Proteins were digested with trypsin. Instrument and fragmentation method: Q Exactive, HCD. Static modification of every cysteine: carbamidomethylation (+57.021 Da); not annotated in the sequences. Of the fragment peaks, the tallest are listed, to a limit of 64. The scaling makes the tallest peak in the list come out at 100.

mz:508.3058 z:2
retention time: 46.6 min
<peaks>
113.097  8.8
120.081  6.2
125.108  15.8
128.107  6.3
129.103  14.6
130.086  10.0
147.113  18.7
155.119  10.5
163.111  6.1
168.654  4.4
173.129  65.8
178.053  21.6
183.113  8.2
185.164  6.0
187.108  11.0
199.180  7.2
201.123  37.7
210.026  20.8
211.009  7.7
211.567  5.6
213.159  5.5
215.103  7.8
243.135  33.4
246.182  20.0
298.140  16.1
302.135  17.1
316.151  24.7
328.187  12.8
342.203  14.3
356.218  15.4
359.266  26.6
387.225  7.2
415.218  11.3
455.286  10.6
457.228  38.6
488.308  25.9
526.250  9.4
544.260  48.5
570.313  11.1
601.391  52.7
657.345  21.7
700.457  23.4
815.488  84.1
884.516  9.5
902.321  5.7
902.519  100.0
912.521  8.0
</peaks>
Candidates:
  LSDVIEIVK	0.99
Monoisotopic mass: 1014.5961 Da | Matched intensity: 79% | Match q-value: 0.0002
Explained peaks:
<peaks>
113.097  8.8 "unassigned"
120.081  6.2 "unassigned"
125.108  15.8 "unassigned"
128.107  6.3 "unassigned"
129.103  14.6 "y1-H2O+"
130.086  10.0 "y1-NH3+"
147.113  18.7 "y1+"
155.119  10.5 "unassigned"
163.111  6.1 "unassigned"
168.654  4.4 "unassigned"
173.129  65.8 "a2+"
178.053  21.6 "unassigned"
183.113  8.2 "b2-H2O+"
185.164  6.0 "int. VI-CO"
187.108  11.0 "int. DV-CO"
199.180  7.2 "unassigned"
201.123  37.7 "b2+"
210.026  20.8 "unassigned"
211.009  7.7 "unassigned"
211.567  5.6 "unassigned"
213.159  5.5 "int. VI"
215.103  7.8 "int. DV"
243.135  33.4 "int. IE"
246.182  20.0 "y2+"
298.140  16.1 "b3-H2O+"
302.135  17.1 "int. SDV"
316.151  24.7 "b3+"
328.187  12.8 "int. DVI"
342.203  14.3 "int. VIE"
356.218  15.4 "int. IEI"
359.266  26.6 "y3+"
387.225  7.2 "a4+"
415.218  11.3 "b4+"
455.286  10.6 "int. VIEI"
457.228  38.6 "int. DVIE"
488.308  25.9 "y4+"
526.250  9.4 "unassigned"
544.260  48.5 "unassigned"
570.313  11.1 "unassigned"
601.391  52.7 "y5+"
657.345  21.7 "b6+"
700.457  23.4 "y6+"
815.488  84.1 "y7+"
884.516  9.5 "y8-H2O+"
902.321  5.7 "unassigned"
902.519  100.0 "y8+"
912.521  8.0 "unassigned"
</peaks>